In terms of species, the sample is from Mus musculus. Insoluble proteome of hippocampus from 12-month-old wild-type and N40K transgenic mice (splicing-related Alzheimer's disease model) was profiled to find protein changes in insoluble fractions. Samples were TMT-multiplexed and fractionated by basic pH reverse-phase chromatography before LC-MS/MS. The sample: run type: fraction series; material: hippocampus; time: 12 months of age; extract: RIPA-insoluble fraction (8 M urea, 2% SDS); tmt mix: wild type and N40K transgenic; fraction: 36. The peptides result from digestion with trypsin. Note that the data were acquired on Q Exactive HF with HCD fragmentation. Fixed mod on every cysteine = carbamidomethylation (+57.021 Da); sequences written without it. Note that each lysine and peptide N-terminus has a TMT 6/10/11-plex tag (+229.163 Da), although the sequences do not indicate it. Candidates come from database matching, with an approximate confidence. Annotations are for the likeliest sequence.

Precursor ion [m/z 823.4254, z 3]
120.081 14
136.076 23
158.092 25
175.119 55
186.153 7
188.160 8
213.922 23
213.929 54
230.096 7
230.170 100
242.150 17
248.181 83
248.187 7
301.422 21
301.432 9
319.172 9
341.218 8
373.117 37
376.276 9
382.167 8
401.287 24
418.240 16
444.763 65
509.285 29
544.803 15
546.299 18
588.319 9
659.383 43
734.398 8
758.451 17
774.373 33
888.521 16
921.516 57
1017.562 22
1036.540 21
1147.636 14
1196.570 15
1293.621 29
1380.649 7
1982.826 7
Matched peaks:
m/z 230.170: cleaved tag
m/z 444.763: b(4)(2+)
m/z 921.516: y(8)
m/z 175.119: y(1)
m/z 659.383: y(6)
m/z 373.117: PCD internal
m/z 774.373: b(10)(2+)
m/z 1293.621: y(11)
m/z 509.285: b(5)(2+)
m/z 158.092: y(1)-NH3
m/z 136.076: immonium Y
m/z 1017.562: b(5)
m/z 1036.540: y(9)
m/z 546.299: y(5)
m/z 758.451: y(7)
m/z 242.150: LQ internal
m/z 888.521: b(4)
m/z 418.240: y(4)
m/z 544.803: b(6)(2+)
m/z 1196.570: y(10)
m/z 588.319: b(7)(2+)
m/z 319.172: y(3)
m/z 341.218: VLQ internal
m/z 1380.649: y(12)
Ranked matches:
1. GKEDEASPCDYVLQVSGR (0.99)
Mods: only the fixed ones | Elemental formula: C99[13C]8H172N26[15N]2O36S | Theoretical neutral mass: 2467.2419 Da | Error: +5.1 ppm | Bond coverage: 13 of 17 | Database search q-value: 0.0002 | Protein: Phosphatidylinositol 4,5-bisphosphate 3-kinase catalytic subunit beta isoform (Pik3cb, Q8BTI9) | Residues: 230-247 | Organism: Mus musculus | Precursor neutral mass: 2467.254 Da | Order taken from the database: G1-D4, S16-G17